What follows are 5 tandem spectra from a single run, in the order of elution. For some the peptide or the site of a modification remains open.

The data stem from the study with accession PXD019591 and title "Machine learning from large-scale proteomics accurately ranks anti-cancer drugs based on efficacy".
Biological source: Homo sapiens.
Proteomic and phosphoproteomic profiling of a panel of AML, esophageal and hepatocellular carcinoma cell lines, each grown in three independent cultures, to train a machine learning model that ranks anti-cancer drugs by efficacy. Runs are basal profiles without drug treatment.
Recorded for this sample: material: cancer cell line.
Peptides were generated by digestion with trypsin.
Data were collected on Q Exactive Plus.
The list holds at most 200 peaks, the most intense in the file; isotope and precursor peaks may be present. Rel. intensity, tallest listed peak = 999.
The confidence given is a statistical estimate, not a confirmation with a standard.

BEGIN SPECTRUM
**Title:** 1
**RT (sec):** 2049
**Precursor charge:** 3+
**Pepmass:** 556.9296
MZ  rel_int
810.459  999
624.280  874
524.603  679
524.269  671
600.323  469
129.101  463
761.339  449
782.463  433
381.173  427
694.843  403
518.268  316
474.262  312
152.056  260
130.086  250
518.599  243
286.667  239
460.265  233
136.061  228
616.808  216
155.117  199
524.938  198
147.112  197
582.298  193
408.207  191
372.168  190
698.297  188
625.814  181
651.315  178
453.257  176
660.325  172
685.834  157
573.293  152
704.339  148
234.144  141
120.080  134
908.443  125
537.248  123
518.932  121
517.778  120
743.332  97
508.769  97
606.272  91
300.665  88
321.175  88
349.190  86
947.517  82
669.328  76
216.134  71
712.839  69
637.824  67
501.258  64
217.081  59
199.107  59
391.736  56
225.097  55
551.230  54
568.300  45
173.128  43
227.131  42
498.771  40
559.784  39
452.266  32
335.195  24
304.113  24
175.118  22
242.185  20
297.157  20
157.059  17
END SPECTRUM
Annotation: y1+ +K 147.11, y2+ +S 234.14, y3+ +S 321.18, y4+ +S 408.21, y5+ +E 537.25, y6+ +S 624.28, y7+ +H 761.34, y7++ 381.17, y11++ 637.82, y12++ +N 694.84, y13+++ +I 501.26, b4+ 551.23, b5+ +F 698.30, b7+ +PL 908.44, y1-H2O+ 129.10, y1-NH3+ 130.09, y2-H2O+ 216.13, y6-H2O+ 606.27, y7-H2O+ 743.33, y7-H2O++ 372.17, y12-H2O++ 685.83, b3-H3PO4+ 297.16, b4-H3PO4+ 453.26, b4-H3PO4++ 227.13, b5-H3PO4+ 600.32, b5-H3PO4++ 300.67, b6-H3PO4++ 349.19, b7-H3PO4+ 810.46, b8-H3PO4+ 947.52, b8-H3PO4++ 474.26, b9-H3PO4++ 517.78, b10-H3PO4++ 582.30, b11-H3PO4++ 625.81, b12-H3PO4++ 669.33, b13-H3PO4++ 712.84, parent-H3PO4+++ 524.27, int SE 217.08, int HS 225.10, int SES 304.11, F immonium 120.08, parent-H3PO4+++ isotope 524.60, parent-H3PO4+++ 2nd isotope 524.94
Possible sequences:
1. S[Phospho]INRFPLHSESSSK, probability 99%
Theoretical neutral mass: 1667.7668 Da
Explained intensity: 72%
Protein's organism: Homo sapiens
Neutral mass: 1667.767 Da
Stretches of unproven order: P6-L7

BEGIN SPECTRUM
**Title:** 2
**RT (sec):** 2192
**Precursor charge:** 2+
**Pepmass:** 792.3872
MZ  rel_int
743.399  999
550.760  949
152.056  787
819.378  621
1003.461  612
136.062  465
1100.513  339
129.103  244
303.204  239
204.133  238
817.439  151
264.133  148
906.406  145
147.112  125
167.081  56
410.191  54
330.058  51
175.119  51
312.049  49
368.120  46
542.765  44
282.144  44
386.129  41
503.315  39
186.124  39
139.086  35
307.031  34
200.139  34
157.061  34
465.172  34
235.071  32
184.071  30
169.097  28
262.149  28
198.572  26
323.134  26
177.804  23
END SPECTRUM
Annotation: y1+ +K 147.11, y2+ +G 204.13, y3+ +V 303.20, y5+ +TV 503.32, y9+ 817.44, b2+ +KA 200.14, y1-H2O+ 129.10, y2-H2O+ 186.12, b12-H3PO4++ 542.77, parent-H3PO4++ 743.40
Possible sequences:
1. KAAS[Phospho]TDLGAGETVVGK, probability 45%
2. KAAST[Phospho]DLGAGETVVGK, probability 45%
Protein's organism: Homo sapiens
Neutral mass: 1582.760 Da

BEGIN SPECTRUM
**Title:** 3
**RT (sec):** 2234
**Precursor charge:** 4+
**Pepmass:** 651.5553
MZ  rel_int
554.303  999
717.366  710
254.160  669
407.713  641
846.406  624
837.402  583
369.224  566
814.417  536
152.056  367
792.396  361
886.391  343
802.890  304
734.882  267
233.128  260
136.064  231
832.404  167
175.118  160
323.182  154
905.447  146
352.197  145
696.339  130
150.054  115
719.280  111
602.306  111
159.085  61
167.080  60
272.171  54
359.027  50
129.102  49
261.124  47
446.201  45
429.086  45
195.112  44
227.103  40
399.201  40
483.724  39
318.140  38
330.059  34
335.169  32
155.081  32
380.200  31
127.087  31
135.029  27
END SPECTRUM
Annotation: y1+ +R 175.12, y2+ +P 272.17, y3+ +P 369.22, y5+ +GQ 554.30, y6+ +Y 717.37, y7+ +P 814.42, y7++ 407.71, y14++ 734.88, y15++ +D 792.40, y17++ +PE 905.45, b2+ +RP 254.16, y3-NH3+ 352.20, y7-NH3++ 399.20, b3-H3PO4+ 323.18, b4-H3PO4+ 380.20, b7-H2O+ 719.28, b8-H3PO4+ 696.34, b17-H3PO4++ 802.89, b18-H3PO4++ 846.41, b18-H2O++ 886.39, int GP-CO 127.09, int GP 155.08, int PP 195.11, int PE 227.10, int PY-CO 233.13, int PY 261.12, int PYGQ 446.20
Possible sequences:
1. RPS[Phospho]GTGTGPEDGRPSLGSPYGQPPR, probability 80%
2. RPSGT[Phospho]GTGPEDGRPSLGSPYGQPPR, probability 15%
Protein's organism: Homo sapiens
Neutral mass: 2602.192 Da

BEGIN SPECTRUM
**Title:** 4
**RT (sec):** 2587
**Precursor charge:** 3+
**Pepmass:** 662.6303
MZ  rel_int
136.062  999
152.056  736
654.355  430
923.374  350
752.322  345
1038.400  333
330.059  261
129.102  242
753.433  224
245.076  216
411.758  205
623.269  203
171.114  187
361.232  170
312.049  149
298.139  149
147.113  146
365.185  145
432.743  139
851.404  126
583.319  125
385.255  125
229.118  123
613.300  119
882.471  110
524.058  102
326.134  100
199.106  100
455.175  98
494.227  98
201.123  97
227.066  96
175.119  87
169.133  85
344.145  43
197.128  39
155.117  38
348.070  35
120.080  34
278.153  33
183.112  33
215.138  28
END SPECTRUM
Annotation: y1+ +K 147.11, y2+ +M 278.15, y3+ +S 365.19, y4+ +E 494.23, y5+ +E 623.27, y8+ +GNE 923.37, y9+ +D 1038.40, b2+ +TP 199.11, y1-H2O+ 129.10, a2+ 171.11
Possible sequences:
1. TPVKLES[Phospho]IDGNEEESMK, probability 90%
2. T[Phospho]PVKLESIDGNEEESMK, probability 10%
Theoretical neutral mass: 1984.8701 Da
Explained intensity: 24%
Protein's organism: Homo sapiens
Neutral mass: 1984.869 Da
Stretches of unproven order: T1-P2, V3-I8, G10-E12

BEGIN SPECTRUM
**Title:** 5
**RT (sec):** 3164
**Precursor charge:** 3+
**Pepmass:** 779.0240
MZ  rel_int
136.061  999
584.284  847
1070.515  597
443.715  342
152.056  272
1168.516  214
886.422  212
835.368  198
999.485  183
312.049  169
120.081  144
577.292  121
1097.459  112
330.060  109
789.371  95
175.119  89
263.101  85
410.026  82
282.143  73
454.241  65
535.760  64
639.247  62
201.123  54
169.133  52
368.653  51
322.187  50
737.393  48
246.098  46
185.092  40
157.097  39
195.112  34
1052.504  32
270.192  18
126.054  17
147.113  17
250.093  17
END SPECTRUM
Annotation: y1+ +R 175.12, y5+ 577.29, y7+ +PD 789.37, y8+ +P 886.42, y8++ 443.72, y10+ +PS 1070.52, y10++ 535.76, y11++ +P 584.28, b2+ +RL 270.19, b5+ +S[Phospho]DS 639.25, b6++ +P 368.65, b7+ +V 835.37, b9+ +FD 1097.46, y10-H2O+ 1052.50, b4-H3PO4+ 454.24, b7-H3PO4+ 737.39, b9-H3PO4+ 999.49, int SP-CO 157.10, int SP 185.09, int PP 195.11, int SL 201.12, int FD 263.10, int PPS 282.14, F immonium 120.08
Possible sequences:
1. RLS[Phospho]DSPVFDAPPSPPDSLSDR, probability 65%
2. RLSDS[Phospho]PVFDAPPSPPDSLSDR, probability 35%
Protein's organism: Homo sapiens
Neutral mass: 2334.050 Da